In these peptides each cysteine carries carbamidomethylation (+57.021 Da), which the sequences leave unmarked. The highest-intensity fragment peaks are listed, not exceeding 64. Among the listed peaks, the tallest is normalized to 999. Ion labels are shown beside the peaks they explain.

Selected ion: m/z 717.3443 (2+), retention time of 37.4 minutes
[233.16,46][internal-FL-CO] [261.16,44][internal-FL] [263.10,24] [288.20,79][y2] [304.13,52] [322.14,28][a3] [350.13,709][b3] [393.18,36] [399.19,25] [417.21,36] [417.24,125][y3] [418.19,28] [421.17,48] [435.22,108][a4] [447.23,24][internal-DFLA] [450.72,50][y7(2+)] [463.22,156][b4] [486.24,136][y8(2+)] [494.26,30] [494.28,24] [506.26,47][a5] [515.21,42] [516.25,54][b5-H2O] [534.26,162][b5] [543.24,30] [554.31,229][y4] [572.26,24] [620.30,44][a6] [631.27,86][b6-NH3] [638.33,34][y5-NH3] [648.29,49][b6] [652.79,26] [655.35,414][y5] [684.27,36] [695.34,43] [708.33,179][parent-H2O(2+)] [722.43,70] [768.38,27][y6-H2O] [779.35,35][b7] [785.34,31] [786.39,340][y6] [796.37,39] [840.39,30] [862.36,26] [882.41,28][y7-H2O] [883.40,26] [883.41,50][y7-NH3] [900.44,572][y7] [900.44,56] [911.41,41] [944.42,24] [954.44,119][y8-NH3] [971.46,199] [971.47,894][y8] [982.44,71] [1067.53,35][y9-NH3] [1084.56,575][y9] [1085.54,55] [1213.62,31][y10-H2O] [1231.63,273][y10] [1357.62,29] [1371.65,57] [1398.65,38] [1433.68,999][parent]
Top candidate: SDFLANMTHELR
Posterior probability: 0.99
Alternatives: none close
Chemical formula: C61H96N18O20S | Calculated monoisotopic mass: 1432.6769 Da | Matched intensity: 84% | Bonds covered: 9 of 11 | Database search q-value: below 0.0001

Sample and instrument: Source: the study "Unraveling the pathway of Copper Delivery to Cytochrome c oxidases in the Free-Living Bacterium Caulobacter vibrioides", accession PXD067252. Sample from Caulobacter vibrioides NA1000. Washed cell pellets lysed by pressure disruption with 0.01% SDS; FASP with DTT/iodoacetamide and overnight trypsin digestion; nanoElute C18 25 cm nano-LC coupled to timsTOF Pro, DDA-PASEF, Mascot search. Experimental condition: strain: NA1000; material: whole cells. The proteins had been digested by trypsin. Data acquired on timsTOF Pro.